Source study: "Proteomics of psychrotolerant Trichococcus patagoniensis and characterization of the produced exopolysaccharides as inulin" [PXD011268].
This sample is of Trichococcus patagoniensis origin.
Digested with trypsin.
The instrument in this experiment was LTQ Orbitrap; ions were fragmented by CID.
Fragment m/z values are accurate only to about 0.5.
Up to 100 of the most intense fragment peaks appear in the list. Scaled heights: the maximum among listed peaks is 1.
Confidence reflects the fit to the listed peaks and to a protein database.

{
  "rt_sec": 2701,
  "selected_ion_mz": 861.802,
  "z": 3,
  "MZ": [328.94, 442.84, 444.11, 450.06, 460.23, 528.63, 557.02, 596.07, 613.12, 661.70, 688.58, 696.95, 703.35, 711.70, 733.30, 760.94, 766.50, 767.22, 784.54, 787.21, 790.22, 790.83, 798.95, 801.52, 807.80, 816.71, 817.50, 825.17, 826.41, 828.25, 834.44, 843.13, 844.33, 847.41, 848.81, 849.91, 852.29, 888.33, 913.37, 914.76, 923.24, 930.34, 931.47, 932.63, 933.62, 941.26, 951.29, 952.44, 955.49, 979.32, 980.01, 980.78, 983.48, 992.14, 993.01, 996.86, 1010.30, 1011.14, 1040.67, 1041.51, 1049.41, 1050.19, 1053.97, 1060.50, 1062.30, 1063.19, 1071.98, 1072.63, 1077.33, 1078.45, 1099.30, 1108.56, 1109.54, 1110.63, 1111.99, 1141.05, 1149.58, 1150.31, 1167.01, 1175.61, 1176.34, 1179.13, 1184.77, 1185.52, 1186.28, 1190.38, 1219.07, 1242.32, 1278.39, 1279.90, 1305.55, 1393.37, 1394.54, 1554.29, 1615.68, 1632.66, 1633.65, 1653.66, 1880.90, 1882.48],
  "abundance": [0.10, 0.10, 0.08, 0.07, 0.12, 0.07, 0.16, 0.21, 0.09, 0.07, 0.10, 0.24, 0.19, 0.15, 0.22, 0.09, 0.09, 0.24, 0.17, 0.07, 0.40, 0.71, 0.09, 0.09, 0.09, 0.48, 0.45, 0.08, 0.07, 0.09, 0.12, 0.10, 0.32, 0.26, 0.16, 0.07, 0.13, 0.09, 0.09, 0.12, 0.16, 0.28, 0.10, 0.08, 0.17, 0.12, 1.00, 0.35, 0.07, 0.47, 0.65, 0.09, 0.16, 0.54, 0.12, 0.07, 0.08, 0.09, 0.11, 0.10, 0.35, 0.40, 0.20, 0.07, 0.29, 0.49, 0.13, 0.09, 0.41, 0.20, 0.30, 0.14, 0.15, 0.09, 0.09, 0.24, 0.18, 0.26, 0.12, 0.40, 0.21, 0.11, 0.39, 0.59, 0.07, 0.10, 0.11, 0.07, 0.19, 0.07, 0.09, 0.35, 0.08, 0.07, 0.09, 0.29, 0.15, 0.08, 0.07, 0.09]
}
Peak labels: 460.23 (y4) | 703.35 (y6) | 930.34 (y8) | 1077.33 (y9) | 1190.38 (y10) | 1305.55 (y11) | 1632.66 (y14) | 816.71 (y14²⁺) | 992.14 (y17²⁺) | 661.70 (y17³⁺) | 1049.41 (y18²⁺) | 1099.30 (y19²⁺) | 1185.52 (y21²⁺) | 790.22 (y21³⁺) | 828.25 (y22³⁺) | 852.29 (b8) | 951.29 (b9) | 1278.39 (b12) | 1393.37 (b13) | 1653.66 (b15) | 1880.90 (b17) | 941.26 (b17²⁺) | 1062.30 (b19²⁺) | 1175.61 (b21²⁺) | 1219.07 (b22²⁺) | 328.94 (y3-H2O) | 913.37 (y8-NH3) | 1060.50 (y9-NH3) | 1615.68 (y14-NH3) | 923.24 (y16²⁺ or a9) | 1149.58 (y20²⁺ or b11) | 931.47 (y8 iso1) | 952.44 (b9 iso1) | 1078.45 (y9 iso1) | 1394.54 (b13 iso1) | 1633.65 (y14 iso1)
Best candidate: TIATVDHNVPTEDIFNIKDLISK - 99%
Mods: none; Molecular formula: C115H187N29O38; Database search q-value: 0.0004; Taxon: Trichococcus patagoniensis; Order taken from the database: A3-T4, H7-N8, P10-E12, N16-I17, K18-D19